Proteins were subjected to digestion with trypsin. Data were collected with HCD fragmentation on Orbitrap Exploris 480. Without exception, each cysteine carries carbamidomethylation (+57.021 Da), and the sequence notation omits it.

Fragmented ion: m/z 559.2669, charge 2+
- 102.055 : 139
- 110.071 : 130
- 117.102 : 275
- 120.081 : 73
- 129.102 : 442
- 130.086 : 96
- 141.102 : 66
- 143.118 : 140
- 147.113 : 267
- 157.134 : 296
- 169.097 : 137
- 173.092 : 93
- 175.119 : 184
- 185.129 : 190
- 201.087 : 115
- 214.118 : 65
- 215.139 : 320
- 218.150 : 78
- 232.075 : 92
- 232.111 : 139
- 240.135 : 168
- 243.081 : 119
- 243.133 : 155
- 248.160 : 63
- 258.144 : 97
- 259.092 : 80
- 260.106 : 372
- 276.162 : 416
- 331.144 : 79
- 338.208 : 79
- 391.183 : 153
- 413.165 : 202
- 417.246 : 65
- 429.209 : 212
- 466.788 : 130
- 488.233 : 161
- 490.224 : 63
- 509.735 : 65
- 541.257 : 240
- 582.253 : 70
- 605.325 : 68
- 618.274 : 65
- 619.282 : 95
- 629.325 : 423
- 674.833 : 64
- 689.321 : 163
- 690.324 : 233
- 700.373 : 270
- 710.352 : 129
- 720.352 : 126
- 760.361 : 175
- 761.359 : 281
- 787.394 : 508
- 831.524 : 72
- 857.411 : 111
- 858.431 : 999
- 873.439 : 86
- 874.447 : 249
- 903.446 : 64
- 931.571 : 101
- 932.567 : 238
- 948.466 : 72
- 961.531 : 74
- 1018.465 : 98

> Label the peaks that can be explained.
- 175.119: y(1)+ +R
- 417.246: y(3)+ +LE
- 629.325: y(5)+ +PD
- 787.394: y(7)+ +SA
- 858.431: y(8)+ +A
- 1018.465: y(9)+ +C
- 509.735: y(9)++
- 260.106: b(2)+ +VC
- 331.144: b(3)+ +A
- 232.111: a(2)+
- 102.055: imm E

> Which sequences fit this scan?
- VCASAPDLER | 99%
Further peaks fit a co-eluting peptide: EILAAQAEDR [z=2] - b(2)+ 243.133, y(4)+ 490.224, y(6)+ 689.321, y(7)+ 760.361, y(8)+ 873.439